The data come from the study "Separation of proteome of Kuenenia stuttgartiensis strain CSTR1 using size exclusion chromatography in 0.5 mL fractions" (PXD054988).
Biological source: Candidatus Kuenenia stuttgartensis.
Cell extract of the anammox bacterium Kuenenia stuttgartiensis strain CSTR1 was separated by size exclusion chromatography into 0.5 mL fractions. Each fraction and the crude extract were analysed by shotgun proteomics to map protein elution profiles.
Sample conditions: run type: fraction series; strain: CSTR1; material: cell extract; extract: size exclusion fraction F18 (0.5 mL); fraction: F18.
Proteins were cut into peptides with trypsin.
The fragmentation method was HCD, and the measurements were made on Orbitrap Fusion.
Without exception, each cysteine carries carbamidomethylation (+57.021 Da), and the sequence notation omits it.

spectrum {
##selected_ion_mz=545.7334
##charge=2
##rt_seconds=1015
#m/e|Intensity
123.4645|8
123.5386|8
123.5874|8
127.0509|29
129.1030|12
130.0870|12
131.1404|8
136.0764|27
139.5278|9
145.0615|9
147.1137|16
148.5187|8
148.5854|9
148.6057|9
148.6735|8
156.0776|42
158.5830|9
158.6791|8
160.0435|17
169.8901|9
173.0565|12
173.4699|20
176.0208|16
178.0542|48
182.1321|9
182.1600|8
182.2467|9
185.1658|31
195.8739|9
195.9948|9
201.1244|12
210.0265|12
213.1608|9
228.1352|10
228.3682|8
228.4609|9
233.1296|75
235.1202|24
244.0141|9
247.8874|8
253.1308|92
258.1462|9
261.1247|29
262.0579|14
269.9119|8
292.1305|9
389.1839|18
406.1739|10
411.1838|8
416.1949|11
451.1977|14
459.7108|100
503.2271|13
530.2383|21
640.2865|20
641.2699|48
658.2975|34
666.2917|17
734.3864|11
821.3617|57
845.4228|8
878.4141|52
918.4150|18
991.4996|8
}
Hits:
1) GDPYQNYPH, probability 99%
Mods: none; Monoisotopic mass: 1089.4516 Da; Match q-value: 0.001; Source protein: Hydrazine synthase subunit alpha (kuste2861, Q1Q0T2); Residues: 70-78; Species: Kuenenia stuttgartiensis; Observed mass: 1089.452 Da
Assigned peaks:
m/z 156.0776: y1
m/z 253.1308: y2
m/z 416.1949: y3
m/z 530.2383: y4
m/z 658.2975: y5
m/z 821.3617: y6
m/z 411.1838: y6++
m/z 918.4150: y7
m/z 459.7108: y7++
m/z 173.0565: b2
m/z 235.1202: y2-H2O
m/z 641.2699: y5-NH3
m/z 451.1977: y7-NH3++
m/z 145.0615: a2
m/z 389.1839: internal PYQ
m/z 406.1739: internal YQN
m/z 503.2271: internal PYQN
m/z 666.2917: internal PYQNY
m/z 136.0764: immonium Y